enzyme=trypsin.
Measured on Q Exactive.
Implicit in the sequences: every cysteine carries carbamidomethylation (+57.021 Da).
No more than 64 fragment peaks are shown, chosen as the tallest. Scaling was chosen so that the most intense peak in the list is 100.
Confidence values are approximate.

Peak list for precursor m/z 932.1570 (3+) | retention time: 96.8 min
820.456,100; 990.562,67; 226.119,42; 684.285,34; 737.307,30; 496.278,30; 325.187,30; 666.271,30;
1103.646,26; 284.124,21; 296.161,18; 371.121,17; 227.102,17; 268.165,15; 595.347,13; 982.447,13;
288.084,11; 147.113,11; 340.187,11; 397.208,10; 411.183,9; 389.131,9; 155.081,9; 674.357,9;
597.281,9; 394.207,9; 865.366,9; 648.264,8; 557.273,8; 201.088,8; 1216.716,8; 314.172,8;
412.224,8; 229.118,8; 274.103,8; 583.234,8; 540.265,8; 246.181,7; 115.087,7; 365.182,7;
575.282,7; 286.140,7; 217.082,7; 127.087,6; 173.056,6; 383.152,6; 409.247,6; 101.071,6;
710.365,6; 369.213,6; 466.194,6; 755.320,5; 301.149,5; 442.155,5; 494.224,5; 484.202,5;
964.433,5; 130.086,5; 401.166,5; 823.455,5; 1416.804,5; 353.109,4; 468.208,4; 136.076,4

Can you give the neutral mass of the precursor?
From (m/z − 1.00728) × 3 we get 2793.449 Da.

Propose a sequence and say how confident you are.
[-17.0265]-QAIDGDTAQVGPEIAELLGLPQVSYVK [near certain, 99%]

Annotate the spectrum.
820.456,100 y7; 990.562,67 y9; 226.119,42 internal PQ; 684.285,34 b7; 737.307,30 b8-H2O; 496.278,30 y4; 325.187,30 internal PQV; 666.271,30 b7-H2O;
1103.646,26 y10; 284.124,21 internal GPE; 296.161,18 b3; 371.121,17 ?; 227.102,17 internal PE; 268.165,15 a3; 595.347,13 y5; 982.447,13 b10;
288.084,11 internal DGD; 147.113,11 y1; 340.187,11 internal PEI; 397.208,10 internal GPEI; 411.183,9 b4; 389.131,9 internal DGDT; 155.081,9 a2; 674.357,9 ?;
597.281,9 ?; 394.207,9 ?; 865.366,9 b9-H2O; 648.264,8 ?; 557.273,8 ?; 201.088,8 internal AE; 1216.716,8 y11; 314.172,8 internal EIA;
412.224,8 ?; 229.118,8 internal ID; 274.103,8 internal GDT; 583.234,8 b6; 540.265,8 internal PEIAE; 246.181,7 y2; 115.087,7 ?; 365.182,7 ?;
575.282,7 internal PQVSY; 286.140,7 internal IDG; 217.082,7 internal DT; 127.087,6 ?; 173.056,6 internal DG; 383.152,6 ?; 409.247,6 y3; 101.071,6 immonium Q;
710.365,6 ?; 369.213,6 ?; 466.194,6 ?; 755.320,5 b8; 301.149,5 internal TAQ; 442.155,5 ?; 494.224,5 ?; 484.202,5 ?;
964.433,5 b10-H2O; 130.086,5 y1-NH3; 401.166,5 internal IDGD; 823.455,5 ?; 1416.804,5 y13; 353.109,4 ?; 468.208,4 b5; 136.076,4 immonium Y